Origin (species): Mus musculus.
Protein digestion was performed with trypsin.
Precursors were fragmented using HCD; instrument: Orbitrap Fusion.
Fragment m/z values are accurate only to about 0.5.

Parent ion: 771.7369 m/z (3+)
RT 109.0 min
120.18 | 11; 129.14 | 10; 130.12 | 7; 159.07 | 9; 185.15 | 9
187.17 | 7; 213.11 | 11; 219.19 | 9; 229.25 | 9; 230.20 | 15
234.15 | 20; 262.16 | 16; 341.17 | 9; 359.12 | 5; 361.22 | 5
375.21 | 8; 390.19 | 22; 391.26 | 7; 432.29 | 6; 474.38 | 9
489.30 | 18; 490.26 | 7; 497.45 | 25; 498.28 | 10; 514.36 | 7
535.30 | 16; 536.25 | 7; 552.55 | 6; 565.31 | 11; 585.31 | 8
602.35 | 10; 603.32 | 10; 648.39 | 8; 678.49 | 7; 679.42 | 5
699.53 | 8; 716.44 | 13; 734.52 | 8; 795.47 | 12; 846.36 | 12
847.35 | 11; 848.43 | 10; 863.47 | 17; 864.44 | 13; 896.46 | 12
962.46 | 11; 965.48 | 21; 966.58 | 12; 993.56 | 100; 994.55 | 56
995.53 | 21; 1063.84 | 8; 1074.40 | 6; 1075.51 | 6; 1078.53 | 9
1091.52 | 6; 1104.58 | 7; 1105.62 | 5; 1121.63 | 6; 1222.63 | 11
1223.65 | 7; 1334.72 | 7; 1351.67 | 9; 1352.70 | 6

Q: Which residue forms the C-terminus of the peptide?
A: Lysine, K.

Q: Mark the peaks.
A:
535.30: y_5
648.39: y_6 +I
795.47: y_7 +F
896.46: y_8 +T
993.56: y_9 +P
497.45: y_9^2
1121.63: y_10 +Q
1222.63: y_11 +T
1351.67: y_12 +E
262.16: b_2 +NF
390.19: b_3 +Q
489.30: b_4 +V
602.35: b_5 +L
716.44: b_6 +N
863.47: b_7 +F
432.29: b_7^2
1091.52: b_9 +VE
129.14: y_1-H2O
1104.58: y_10-NH3
1334.72: y_12-NH3
585.31: b_5-NH3
846.36: b_7-NH3
234.15: a_2
120.18: F immonium
490.26: b_4 iso1
536.25: y_5 iso1
994.55: y_9 iso1
1105.62: y_10-NH3 iso1
1223.65: y_11 iso1
1352.70: y_12 iso1

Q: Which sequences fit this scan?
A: NFQVLNFVETQPTFIGSMIK, confident